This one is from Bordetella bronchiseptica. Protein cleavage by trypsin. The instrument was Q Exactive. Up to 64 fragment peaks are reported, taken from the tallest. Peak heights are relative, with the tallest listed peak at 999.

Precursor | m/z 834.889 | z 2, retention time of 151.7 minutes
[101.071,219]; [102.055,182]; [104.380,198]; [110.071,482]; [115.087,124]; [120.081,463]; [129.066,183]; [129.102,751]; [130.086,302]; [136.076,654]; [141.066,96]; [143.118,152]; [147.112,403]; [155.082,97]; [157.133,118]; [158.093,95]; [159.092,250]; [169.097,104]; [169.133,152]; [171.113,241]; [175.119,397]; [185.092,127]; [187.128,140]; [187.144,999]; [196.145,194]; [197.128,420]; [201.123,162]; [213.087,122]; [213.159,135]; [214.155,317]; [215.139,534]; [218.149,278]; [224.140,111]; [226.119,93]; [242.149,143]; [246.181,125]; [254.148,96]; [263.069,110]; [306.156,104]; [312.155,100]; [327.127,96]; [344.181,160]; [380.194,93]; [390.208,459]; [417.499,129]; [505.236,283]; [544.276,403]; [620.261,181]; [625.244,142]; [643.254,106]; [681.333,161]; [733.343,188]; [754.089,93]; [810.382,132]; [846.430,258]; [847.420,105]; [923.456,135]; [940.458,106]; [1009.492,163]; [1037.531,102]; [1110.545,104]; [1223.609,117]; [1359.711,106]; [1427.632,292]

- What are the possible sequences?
  1. QLSDDTYLLDDGTGR (very high, 99%)

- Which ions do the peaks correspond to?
  immonium Y 136.076
y4 390.208
y1 175.119
a2 214.155
y13 1427.632
y5 505.236
y8 846.430
a1 101.071
y7 733.343
y6 620.261
y9 1009.492
b2 242.149
b2-H2O 224.140
b6-NH3 643.254
y10 1110.545
b3-NH3 312.155
y1-NH3 158.093